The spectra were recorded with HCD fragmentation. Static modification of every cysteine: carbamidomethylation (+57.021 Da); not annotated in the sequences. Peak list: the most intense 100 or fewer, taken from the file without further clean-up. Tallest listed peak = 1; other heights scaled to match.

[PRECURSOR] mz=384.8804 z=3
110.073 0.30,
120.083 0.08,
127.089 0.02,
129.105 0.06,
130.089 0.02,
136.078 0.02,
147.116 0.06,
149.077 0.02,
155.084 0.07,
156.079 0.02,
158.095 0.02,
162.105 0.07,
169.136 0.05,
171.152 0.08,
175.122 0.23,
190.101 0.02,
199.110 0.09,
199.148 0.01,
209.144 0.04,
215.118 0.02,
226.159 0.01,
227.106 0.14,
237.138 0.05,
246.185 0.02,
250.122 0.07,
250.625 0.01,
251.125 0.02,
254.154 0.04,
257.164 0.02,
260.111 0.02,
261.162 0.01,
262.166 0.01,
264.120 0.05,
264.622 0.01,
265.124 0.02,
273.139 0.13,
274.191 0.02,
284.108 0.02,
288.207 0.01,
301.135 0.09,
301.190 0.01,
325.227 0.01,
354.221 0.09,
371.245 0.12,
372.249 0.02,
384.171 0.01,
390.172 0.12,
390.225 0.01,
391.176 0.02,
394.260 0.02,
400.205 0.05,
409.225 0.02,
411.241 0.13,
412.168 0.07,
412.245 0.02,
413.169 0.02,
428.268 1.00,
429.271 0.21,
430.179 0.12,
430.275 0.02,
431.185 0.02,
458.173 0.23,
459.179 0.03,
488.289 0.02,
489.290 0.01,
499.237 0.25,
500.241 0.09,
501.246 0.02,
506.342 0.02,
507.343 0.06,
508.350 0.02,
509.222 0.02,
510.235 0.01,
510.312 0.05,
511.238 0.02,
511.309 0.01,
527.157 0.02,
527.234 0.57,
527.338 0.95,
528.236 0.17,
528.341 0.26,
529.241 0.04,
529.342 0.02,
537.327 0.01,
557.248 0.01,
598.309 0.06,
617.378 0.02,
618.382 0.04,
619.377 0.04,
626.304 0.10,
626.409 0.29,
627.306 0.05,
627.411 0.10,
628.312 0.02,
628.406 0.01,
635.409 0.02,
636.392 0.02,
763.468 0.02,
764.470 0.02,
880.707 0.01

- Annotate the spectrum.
  y(1) +R at 175.122, y(2) +V at 274.191, y(3) +P at 371.245, y(4) +G at 428.268, y(5) +V at 527.338, y(6) +V at 626.409, y(7) +H at 763.468, b(2) +PE at 227.106, b(3) +Y at 390.172, b(4) +H at 527.234, b(4)²⁺ at 264.120, b(5) +V at 626.304, y(1)-NH3 at 158.095, y(2)-NH3 at 257.164, y(3)-NH3 at 354.221, y(4)-NH3 at 411.241, y(5)-NH3 at 510.312, b(4)-H2O at 509.222, a(2) at 199.110, a(4) at 499.237, a(5) at 598.309, int GP-CO at 127.089, int GP at 155.084, int VV-CO at 171.152, int VV at 199.148, int HV-CO at 209.144, int HV at 237.138, int VGP at 254.154, int YH-CO at 273.139, int YH at 301.135, int YHV at 400.205, int EYH-H2O at 412.168, int EYH at 430.179, immonium H at 110.073, immonium Y at 136.078, b(4)²⁺ isotope at 264.622, y(3) isotope at 372.249, b(3) isotope at 391.176, y(4)-NH3 isotope at 412.245, int EYH-H2O isotope at 413.169, y(4) isotope at 429.271, y(4) 2nd isotope at 430.275, int EYH isotope at 431.185, a(4) isotope at 500.241, a(4) 2nd isotope at 501.246, b(4) isotope at 528.236, y(5) isotope at 528.341, b(4) 2nd isotope at 529.241, y(5) 2nd isotope at 529.342, b(5) isotope at 627.306, y(6) isotope at 627.411, b(5) 2nd isotope at 628.312, y(7) isotope at 764.470

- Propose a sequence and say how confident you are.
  {"PEYHVVGPVR": "almost certain"}

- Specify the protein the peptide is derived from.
  A disintegrin and metalloproteinase with thrombospondin motifs 12 (ADAMTS12, P58397), residues 50 to 59.

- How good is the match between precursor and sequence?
  The m/z should be 384.8769 in theory, so the error is +9.2 ppm.

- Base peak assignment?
  For m/z 428.268, the assignment is y(4): the last 4 residues (GPVR), charge 1+.